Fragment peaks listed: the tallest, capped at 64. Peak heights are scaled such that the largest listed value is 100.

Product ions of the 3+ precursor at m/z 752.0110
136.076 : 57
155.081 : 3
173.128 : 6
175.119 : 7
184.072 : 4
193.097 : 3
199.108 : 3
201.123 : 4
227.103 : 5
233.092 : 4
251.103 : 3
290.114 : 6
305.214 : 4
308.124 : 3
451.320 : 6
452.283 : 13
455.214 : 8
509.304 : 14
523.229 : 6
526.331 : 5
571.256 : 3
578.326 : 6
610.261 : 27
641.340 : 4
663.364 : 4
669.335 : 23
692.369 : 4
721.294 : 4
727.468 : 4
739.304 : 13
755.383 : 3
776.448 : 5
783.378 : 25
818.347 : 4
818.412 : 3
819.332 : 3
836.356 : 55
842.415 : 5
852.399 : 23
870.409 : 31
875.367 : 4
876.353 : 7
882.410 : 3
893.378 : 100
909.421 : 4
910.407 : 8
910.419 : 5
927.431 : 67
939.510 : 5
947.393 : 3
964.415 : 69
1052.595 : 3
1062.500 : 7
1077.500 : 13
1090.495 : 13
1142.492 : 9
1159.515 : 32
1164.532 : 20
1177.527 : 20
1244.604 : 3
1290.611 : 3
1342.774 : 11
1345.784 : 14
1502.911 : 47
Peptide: [TMTpro]-FGC[Carbamidomethyl]NSGYSLAGPESSTC[Carbamidomethyl]R
Assignment confidence: 99%
Mods: a TMTpro tag on the N-terminus, carbamidomethylation on C3 and carbamidomethylation on C17
Formula: C87[13C]7H145N25[15N]2O33S2
Monoisotopic mass: 2253.0115 Da
Precursor error: -0.1 ppm
Matched intensity: 83%
Bond coverage: 15 of 17
Neutral mass: 2253.011 Da
Order taken from the database: S15-C17
Fragment annotation: 136.076 is immonium Y; 155.081 is int GP; 173.128 is int SL-28; 175.119 is y(1); 199.108 is int PE-28; 201.123 is int SL; 227.103 is int PE; 233.092 is int YS-18; 251.103 is int YS; 290.114 is int SGY-18; 305.214 is intact tag; 308.124 is int SGY; 452.283 is b(1); 509.304 is b(2); 523.229 is y(4); 610.261 is y(5); 641.340 is a(3); 669.335 is b(3); 721.294 is y(6)-18; 739.304 is y(6); 755.383 is a(4); 783.378 is b(4); 818.347 is y(7)-18; 819.332 is y(7)-17; 836.356 is y(7); 842.415 is a(5); 852.399 is b(5)-18; 870.409 is b(5); 875.367 is y(8)-18; 876.353 is y(8)-17; 893.378 is y(8); 909.421 is b(6)-18; 910.407 is b(6)-17; 910.419 is b(6)-18+i; 927.431 is b(6); 947.393 is y(9)-17; 964.415 is y(9); 1062.500 is a(7); 1077.500 is y(10); 1090.495 is b(7); 1159.515 is b(8)-18; 1164.532 is y(11); 1177.527 is b(8); 1290.611 is b(9)

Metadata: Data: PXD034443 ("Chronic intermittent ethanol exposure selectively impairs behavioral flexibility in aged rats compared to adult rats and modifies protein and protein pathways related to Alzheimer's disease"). The origin of the sample is Rattus norvegicus. Experimental condition: material: hippocampus; time: aged (70 weeks old at start); tmt mix: ethanol gavage and water gavage rats; fraction: 4. Proteins were subjected to digestion with trypsin. The spectra were recorded on Q Exactive HF.